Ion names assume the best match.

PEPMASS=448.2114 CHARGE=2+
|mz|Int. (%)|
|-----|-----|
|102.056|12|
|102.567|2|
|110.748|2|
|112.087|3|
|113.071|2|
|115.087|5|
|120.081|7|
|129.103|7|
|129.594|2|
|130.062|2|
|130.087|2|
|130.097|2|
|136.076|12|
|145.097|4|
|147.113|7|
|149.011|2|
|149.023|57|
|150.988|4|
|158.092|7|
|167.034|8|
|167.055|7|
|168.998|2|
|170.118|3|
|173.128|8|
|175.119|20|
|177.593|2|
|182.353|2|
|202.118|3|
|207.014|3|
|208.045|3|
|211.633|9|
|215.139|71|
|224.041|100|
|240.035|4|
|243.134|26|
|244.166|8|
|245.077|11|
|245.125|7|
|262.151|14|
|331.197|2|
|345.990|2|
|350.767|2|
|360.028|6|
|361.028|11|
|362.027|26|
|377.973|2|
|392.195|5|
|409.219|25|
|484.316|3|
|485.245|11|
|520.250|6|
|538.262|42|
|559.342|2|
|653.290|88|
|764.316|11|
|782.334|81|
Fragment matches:
- y1, 175.119
- y2, 262.151
- y3, 409.219
- y4, 538.262
- y5, 653.290
- y6, 782.334
- b2, 243.134
- y1-NH3, 158.092
- y2-NH3, 245.125
- y3-NH3, 392.195
- y4-H2O, 520.250
- y6-H2O, 764.316
- a2, 215.139
- ED internal, 245.077
- immonium E, 102.056
- immonium R-NH3, 112.087
- immonium F, 120.081
Putative peptide: IEDEFSR
Assignment confidence: 99%
Monoisotopic mass: 894.4083 Da; Mass error: -0.1 ppm; Cleavages seen: 6 of 6; Protein match: TPR repeat-containing protein YpiA (ypiA, P54389); Location: 417-423; Organism: Bacillus subtilis; Observed mass: 894.408 Da

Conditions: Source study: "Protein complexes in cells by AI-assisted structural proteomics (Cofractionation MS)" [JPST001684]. The specimen is from Bacillus subtilis subsp. subtilis str. 168. Sample conditions: strain: 168. Proteolysis: trypsin. What were the spectra measured on? Q Exactive.